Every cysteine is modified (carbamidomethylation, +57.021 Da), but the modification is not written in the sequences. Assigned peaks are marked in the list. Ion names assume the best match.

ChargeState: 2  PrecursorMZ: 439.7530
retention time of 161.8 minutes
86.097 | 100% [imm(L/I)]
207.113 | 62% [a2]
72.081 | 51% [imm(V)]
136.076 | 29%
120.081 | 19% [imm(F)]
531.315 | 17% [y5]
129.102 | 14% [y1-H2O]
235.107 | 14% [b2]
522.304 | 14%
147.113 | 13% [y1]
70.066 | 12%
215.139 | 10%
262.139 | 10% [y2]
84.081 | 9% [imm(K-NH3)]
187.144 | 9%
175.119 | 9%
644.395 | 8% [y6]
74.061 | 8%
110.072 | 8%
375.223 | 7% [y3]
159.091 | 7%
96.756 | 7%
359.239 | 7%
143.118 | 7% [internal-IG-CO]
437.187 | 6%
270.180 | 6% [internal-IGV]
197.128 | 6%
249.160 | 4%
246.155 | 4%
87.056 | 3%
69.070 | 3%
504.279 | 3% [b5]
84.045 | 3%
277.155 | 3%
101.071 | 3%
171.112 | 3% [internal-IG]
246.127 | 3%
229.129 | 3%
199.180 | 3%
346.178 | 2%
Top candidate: SFIGVIDK
P(correct): 0.99
Formula: C41H67N9O12 | Calculated monoisotopic mass: 877.4909 Da | Mass error: +0.6 ppm | Bonds covered: 5 of 7 | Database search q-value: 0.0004 | Protein match: Caprin-1 dimerization domain-containing protein (TRIADDRAFT_62347, B3SDI8) | Residues: 32-39 | Measured neutral mass: 877.491 Da

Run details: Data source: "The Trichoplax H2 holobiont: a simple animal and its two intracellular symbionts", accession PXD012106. Organism: Trichoplax sp. H2. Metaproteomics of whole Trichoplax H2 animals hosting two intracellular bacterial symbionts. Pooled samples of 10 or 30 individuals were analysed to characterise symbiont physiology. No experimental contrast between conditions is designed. The sample: material: whole animals. Protease: trypsin. The measurements used Q Exactive as the mass spectrometer and HCD for fragmentation.